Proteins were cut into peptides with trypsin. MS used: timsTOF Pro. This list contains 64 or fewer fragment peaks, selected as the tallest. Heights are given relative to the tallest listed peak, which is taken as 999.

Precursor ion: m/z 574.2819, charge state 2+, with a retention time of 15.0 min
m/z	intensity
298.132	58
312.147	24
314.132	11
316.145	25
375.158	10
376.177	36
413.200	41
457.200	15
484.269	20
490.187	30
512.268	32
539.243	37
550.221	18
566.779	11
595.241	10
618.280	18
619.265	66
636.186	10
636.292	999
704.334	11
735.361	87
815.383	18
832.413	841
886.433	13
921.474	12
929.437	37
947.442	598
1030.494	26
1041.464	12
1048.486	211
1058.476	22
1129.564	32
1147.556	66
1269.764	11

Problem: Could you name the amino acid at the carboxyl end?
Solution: Lysine (K).

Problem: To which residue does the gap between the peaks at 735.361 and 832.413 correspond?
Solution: Taking the difference yields 97.052, in agreement with proline (P), residue mass 97.053.

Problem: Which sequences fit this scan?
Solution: VTDPVPYNDK (secure)

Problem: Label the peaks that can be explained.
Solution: {"298.132": "b3-H2O", "314.132": "internal TDP", "316.145": "b3", "376.177": "y3", "413.200": "b4", "484.269": "a5", "490.187": "internal PYND", "512.268": "b5", "539.243": "y4", "618.280": "y5-H2O", "619.265": "y5-NH3", "636.292": "y5", "735.361": "y6", "815.383": "y7-NH3", "832.413": "y7", "886.433": "b8", "929.437": "y8-H2O", "947.442": "y8", "1048.486": "y9", "1147.556": "precursor"}

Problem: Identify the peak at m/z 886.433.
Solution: m/z 886.433 is b8: the first 8 residues (VTDPVPYN), charge 1+.

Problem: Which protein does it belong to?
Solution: Isocitrate dehydrogenase [NAD] subunit 2, mitochondrial (PDIGIT_LOCUS154, A0A9W4XFY5), residues 260 to 269.